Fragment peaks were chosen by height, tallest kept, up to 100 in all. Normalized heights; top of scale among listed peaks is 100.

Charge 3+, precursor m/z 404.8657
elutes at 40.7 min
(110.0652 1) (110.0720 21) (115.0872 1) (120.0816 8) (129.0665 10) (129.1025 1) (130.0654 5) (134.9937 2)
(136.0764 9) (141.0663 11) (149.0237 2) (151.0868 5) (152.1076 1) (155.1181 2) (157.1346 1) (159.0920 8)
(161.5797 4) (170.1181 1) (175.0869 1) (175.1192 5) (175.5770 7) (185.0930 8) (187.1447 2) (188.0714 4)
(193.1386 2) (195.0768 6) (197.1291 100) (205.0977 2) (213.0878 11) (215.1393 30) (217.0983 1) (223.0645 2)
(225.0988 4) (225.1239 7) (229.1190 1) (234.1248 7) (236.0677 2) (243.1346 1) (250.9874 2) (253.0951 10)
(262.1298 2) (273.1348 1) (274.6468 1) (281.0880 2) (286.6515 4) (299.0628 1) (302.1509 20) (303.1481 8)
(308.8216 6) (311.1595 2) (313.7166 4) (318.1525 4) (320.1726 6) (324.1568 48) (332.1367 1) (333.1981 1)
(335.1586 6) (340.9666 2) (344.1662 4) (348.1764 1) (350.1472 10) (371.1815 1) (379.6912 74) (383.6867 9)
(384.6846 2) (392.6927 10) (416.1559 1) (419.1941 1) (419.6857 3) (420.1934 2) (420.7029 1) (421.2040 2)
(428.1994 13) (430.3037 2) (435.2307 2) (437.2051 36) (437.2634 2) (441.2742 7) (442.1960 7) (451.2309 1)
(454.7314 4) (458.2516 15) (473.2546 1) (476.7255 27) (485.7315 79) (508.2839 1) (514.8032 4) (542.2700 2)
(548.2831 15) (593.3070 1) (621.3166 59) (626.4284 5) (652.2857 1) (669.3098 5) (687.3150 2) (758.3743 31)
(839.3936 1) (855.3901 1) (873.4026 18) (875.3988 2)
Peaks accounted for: 110.0720 (H immonium), 136.0764 (Y immonium), 159.0920 (W immonium), 185.0930 (internal PD-CO), 205.0977 (y1), 213.0878 (internal PD), 215.1393 (a2), 225.0988 (internal DH-CO), 225.1239 (b2-H2O), 243.1346 (b2), 253.0951 (internal DH), 302.1509 (y2), 311.1595 (y4(2+)), 320.1726 (internal YR), 324.1568 (y7(3+)), 350.1472 (internal PDH), 371.1815 (y5-NH3(2+)), 379.6912 (y5(2+)), 416.1559 (internal DHY), 428.1994 (y6-H2O(2+)), 437.2051 (y6(2+)), 458.2516 (y3), 476.7255 (y7-H2O(2+)), 485.7315 (y7(2+)), 542.2700 (y8(2+)), 621.3166 (y4), 669.3098 (internal PDHYR), 758.3743 (y5), 855.3901 (y6-H2O), 873.4026 (y6)
Rank 1: ELPDHYRPW, firm, 99%
Modifications: none
Molecular formula: C57H77N15O15
Monoisotopic mass: 1211.5724 Da
Mass error: +2.4 ppm
Bond coverage: 8 of 8
Observed mass: 1211.575 Da
Order not fixed by the main ion series: none

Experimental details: The biological source of the sample is Homo sapiens. Ions fragmented via HCD.